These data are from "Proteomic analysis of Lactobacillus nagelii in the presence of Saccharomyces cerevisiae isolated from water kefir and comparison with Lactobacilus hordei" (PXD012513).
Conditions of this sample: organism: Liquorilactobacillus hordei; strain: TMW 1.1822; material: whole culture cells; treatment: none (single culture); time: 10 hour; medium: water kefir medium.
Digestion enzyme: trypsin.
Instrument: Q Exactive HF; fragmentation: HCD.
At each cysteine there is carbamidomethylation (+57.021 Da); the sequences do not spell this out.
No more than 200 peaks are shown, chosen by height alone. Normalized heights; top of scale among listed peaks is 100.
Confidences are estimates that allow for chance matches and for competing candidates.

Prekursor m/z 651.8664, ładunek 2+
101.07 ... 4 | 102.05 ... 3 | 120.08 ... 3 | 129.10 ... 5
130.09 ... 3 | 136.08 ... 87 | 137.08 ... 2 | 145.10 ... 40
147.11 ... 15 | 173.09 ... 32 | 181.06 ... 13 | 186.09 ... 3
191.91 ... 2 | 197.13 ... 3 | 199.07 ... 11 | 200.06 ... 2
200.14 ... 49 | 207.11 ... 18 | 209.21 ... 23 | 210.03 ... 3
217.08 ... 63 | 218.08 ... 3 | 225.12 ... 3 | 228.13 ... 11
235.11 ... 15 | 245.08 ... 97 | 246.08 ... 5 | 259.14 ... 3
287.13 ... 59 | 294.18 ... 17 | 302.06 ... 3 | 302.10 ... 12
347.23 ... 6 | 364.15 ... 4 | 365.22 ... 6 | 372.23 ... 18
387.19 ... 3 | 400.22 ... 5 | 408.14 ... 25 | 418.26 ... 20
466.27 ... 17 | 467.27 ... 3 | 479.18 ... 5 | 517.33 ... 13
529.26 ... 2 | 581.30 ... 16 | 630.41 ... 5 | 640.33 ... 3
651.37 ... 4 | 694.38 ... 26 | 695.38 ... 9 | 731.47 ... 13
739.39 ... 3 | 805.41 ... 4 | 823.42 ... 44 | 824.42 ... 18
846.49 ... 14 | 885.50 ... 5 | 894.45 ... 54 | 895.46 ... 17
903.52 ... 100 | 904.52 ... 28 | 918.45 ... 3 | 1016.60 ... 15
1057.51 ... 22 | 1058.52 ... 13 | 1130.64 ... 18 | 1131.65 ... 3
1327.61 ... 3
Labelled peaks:
147.11	y1+ +K
347.23	y3+ +TV
418.26	y4+ +A
517.33	y5+ +V
630.41	y6+ +I
731.47	y7+ +T
846.49	y8+ +D
903.52	y9+ +G
1016.60	y10+ +I
1130.64	y11+ +N
173.09	b2+ +TA
287.13	b3+ +N
400.22	b4+ +I
129.10	y1-H2O+
130.09	y1-NH3+
885.50	y9-H2O+
145.10	a2+
259.14	a3+
372.23	a4+
387.19	int. IGDT
904.52	y9+ isotope
1131.65	y11+ isotope
Candidates: {"TANIGDTIVATVK": "firm, 99%"}
PTMs: none
Molecular formula: C56H99N15O20
Monoisotopic mass: 1301.7191 Da
Intensity explained: 36%
Order not shown by the fragments: T1-A2, T11-V12
Likely co-fragmented peptide: DEYAEIDTAFK, 2+, precursor 651.30. Ions: b2+ 245.08, y2+ 294.18, y3+ 365.22, b3+ 408.14, y4+ 466.27, b4+ 479.18, y5+ 581.30, y6+ 694.38, y7+ 823.42, y8+ 894.45